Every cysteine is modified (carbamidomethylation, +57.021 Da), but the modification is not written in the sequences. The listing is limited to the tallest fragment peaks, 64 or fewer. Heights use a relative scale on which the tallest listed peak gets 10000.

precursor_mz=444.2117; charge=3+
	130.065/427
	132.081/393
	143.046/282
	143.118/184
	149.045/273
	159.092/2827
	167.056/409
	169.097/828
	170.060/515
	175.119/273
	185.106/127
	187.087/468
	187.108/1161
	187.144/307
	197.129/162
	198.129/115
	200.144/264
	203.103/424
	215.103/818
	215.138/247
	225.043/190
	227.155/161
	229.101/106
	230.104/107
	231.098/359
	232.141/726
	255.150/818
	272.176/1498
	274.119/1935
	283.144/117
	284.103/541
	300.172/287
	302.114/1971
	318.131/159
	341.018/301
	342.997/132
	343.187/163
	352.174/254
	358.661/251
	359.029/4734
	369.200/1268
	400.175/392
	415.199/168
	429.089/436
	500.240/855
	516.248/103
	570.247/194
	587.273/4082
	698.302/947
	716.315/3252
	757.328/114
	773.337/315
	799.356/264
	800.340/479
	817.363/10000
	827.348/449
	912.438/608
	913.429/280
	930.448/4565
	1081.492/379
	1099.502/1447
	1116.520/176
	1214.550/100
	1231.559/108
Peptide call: VDWLTESMHGR - very strong, 99%
Mods: none
Elemental formula: C57H87N17O18S
Precursor mass error: -0.2 ppm
Explained intensity: 73%
Cleavages seen: 10 of 10
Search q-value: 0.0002
Order not fixed by the main ion series: none
Peak labels: y7 = 817.363 | y8 = 930.448 | y5 = 587.273 | y6 = 716.315 | imm(W) = 159.092 | DW internal = 302.114 | DW-CO internal = 274.119 | WL-CO internal = 272.176 | y3 = 369.200 | a2 = 187.108 | y6-H2O = 698.302 | y4 = 500.240 | b2 = 215.103 | y2 = 232.141 | y8-H2O = 912.438 | y7-NH3 = 800.340 | TE-CO internal = 203.103 | TE internal = 231.098 | LT-CO internal = 187.144 | WL internal = 300.172 | y8-NH3 = 913.429 | y1 = 175.119 | y7-H2O = 799.356 | y3-NH3 = 352.174 | y6(2+) = 358.661 | LT internal = 215.138 | y5-NH3 = 570.247 | y9 = 1116.520 | DWL internal = 415.199 | LT-H2O internal = 197.129 | TES internal = 318.131 | y3(2+) = 185.106 | y10 = 1231.559 | DWLT internal = 516.248

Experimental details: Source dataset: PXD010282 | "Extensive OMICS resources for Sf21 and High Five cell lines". Species in the dataset: Spodoptera frugiperda and Trichoplusia ni. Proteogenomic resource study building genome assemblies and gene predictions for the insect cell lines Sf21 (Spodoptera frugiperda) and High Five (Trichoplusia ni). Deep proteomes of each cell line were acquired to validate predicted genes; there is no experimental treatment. Conditions of this sample: strain: High Five; material: cells; extract: tryptic peptides, high pH reversed-phase prefractionated; method: MaxQuant Andromeda peak list, HCD FTMS. Digestion of the proteins employed trypsin. These are deconvoluted peaks, so an ion of higher charge, the precursor included, can appear at its 1+ m/z.